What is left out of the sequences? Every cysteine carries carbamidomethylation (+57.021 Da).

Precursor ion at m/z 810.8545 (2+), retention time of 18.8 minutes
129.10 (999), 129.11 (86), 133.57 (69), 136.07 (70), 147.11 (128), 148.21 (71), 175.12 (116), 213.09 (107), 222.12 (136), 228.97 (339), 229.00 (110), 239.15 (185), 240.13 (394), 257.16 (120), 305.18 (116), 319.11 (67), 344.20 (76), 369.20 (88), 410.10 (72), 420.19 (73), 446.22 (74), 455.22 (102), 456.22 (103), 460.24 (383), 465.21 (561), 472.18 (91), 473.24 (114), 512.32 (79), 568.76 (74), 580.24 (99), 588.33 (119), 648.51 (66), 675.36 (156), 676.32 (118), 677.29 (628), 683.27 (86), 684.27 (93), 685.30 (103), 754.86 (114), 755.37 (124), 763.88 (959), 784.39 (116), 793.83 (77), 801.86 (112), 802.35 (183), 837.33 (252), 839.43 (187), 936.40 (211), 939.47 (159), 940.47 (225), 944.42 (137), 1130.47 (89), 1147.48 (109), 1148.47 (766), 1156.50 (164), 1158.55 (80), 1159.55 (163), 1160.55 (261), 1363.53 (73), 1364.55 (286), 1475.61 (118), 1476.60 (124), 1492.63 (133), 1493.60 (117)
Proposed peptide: KQSEPDVCPN[+0.9840]CGTK
Est. probability: 99%
Competing matches: nothing close
Mods: deamidation on N10 | Precursor error: +1.5 ppm | Intensity explained: 54% | Bonds covered: 11 of 13 | Precursor neutral mass: 1619.694 Da
Identified fragments:
147.11: y1
305.18: y3
465.21: y4
580.24: y5
677.29: y6
837.33: y7
936.40: y8
1148.47: y10
1364.55: y12
1492.63: y13
257.16: b2
344.20: b3
473.24: b4
784.39: b7
944.42: b8
1156.50: b10
129.10: y1-H2O
1130.47: y10-H2O
239.15: b2-H2O
240.13: b2-NH3
455.22: b4-H2O
456.22: b4-NH3
801.86: precursor-H2O 2+
802.35: precursor-NH3 2+
213.09: int(PD)
319.11: int(CGT)
684.27: int(PDVCPN[+0.9840])

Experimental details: The sample: organism: Metallosphaera javensis; material: whole cells; treatment: none (host monoculture). Peptides were generated by digestion with trypsin. Peptides were fragmented with HCD and the spectra were recorded on Orbitrap Exploris 480.